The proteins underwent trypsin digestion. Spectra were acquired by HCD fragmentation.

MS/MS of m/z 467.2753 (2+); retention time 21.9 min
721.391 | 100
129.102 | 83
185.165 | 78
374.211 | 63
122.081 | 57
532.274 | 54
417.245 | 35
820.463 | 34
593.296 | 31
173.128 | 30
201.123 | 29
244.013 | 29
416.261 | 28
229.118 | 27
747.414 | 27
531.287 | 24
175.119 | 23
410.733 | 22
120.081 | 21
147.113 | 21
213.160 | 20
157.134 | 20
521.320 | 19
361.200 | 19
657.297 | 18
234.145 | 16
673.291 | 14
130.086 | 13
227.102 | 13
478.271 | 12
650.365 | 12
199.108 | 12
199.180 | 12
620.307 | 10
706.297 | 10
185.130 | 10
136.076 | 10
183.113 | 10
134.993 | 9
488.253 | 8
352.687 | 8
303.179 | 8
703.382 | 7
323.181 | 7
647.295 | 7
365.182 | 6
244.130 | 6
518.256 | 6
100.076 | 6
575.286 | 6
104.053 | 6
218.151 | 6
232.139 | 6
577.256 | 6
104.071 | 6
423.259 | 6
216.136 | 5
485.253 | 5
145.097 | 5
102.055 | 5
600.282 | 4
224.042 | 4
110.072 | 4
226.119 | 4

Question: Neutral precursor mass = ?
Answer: 932.536 Da, obtained as 2 × (m/z − 1.00728).

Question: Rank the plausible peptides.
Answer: IVKDLMSK
Confidence: 85%

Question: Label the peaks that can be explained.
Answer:
imm. M 104.05
y1-H2O 129.10
y1-NH3 130.09
y1 147.11
a2 185.17
b2 213.16
y2-H2O 216.14
y2 234.15
y6-NH3^2 352.69
y6^2 361.20
y3 365.18
y7^2 410.73
y4 478.27
int KDLM 488.25
y5-H2O 575.29
y5 593.30
y6-H2O 703.38
y6 721.39
y7 820.46

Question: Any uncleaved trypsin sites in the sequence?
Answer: 1 skipped, after K3.